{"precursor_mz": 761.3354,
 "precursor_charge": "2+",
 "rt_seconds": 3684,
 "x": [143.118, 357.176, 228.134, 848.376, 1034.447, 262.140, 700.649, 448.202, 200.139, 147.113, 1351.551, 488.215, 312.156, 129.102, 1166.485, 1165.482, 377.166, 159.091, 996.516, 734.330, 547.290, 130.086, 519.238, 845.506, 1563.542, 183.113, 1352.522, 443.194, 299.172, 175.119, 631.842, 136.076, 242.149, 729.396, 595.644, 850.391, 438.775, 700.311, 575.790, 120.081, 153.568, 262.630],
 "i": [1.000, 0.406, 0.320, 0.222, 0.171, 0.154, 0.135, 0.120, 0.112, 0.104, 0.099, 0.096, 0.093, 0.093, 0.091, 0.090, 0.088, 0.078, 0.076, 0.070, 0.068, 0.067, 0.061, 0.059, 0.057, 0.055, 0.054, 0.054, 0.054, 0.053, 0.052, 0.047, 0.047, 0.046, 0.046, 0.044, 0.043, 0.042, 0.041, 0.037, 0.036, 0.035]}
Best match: [+57.0215]-LGEMWNNTAADDK
Conf.: probable
Could also be: none
Chemical formula: C63H96N18O24S; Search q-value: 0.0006
Fragment ions: {"y1-H2O": 129.10, "y1-NH3": 130.09, "a1": 143.12, "y1": 147.11, "immonium W": 159.09, "a2": 200.14, "b2": 228.13, "y2": 262.14, "b3": 357.18, "y3": 377.17, "y4": 448.20, "b4": 488.22, "y5": 519.24, "y7": 734.33, "y8": 848.38, "y9": 1034.45, "y10": 1165.48, "y10+i": 1166.49, "y12": 1351.55}

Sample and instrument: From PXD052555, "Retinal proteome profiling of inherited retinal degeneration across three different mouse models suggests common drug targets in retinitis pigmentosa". The sample was obtained from Mus musculus. The sample: material: retina; genotype: wild type; health: healthy; time: postnatal day 38; setting: dark rearing to postnatal day 28, then cyclic light rearing for 9 days; sex: female. For digestion, trypsin was used. Acquired on Q Exactive with HCD.